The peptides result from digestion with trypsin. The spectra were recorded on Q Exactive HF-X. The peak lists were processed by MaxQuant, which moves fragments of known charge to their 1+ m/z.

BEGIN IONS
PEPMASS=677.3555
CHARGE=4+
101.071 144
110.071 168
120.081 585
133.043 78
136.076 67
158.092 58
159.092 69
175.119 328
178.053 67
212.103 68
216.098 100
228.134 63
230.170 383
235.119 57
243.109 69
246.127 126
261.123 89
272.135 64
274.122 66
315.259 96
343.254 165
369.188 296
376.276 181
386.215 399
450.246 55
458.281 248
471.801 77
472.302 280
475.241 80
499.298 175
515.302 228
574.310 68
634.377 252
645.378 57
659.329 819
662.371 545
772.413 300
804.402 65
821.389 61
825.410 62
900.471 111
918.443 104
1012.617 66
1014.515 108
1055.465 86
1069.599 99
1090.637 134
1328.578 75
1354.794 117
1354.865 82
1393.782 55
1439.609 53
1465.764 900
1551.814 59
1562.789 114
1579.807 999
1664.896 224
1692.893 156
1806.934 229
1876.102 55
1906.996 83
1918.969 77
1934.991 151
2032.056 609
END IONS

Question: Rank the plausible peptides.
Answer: (tmt)-LDGFPPGRPSPDNLNQIC(cam)LPNR (99%)

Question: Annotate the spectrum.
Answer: 101.071 is Q immonium | 120.081 is F immonium | 133.043 is C(cam) immonium | 158.092 is y_1-NH3 | 175.119 is y_1 | 212.103 is internal-PN | 228.134 is internal-NL | 230.170 is tag ion | 243.109 is internal-NQ | 246.127 is internal-IC(cam)-CO | 272.135 is y_2-NH3 | 274.122 is internal-IC(cam) | 315.259 is a_1 | 343.254 is b_1 | 369.188 is y_3-NH3 | 386.215 is y_3 | 458.281 is b_2 | 499.298 is y_4 | 515.302 is b_3 | 634.377 is a_4 | 659.329 is y_5 | 662.371 is b_4 | 772.413 is y_6 | 900.471 is y_7 | 1014.515 is y_8 | 1069.599 is b_8 | 1465.764 is b_12 | 1551.814 is a_13 | 1562.789 is b_13-NH3 | 1579.807 is b_13 | 1664.896 is a_14 | 1692.893 is b_14 | 1806.934 is b_15 | 1906.996 is a_16 | 1934.991 is b_16

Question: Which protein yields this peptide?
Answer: Extracellular matrix protein 1 (ECM1, Q16610), residues 164 to 185.

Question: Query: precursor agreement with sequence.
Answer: Calculated m/z 677.3550 implies an error of +0.7 ppm.

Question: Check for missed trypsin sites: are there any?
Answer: None were missed.

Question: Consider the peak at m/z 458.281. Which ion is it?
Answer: At m/z 458.281: b_2, corresponding to the first 2 residues (LD), charge 1+.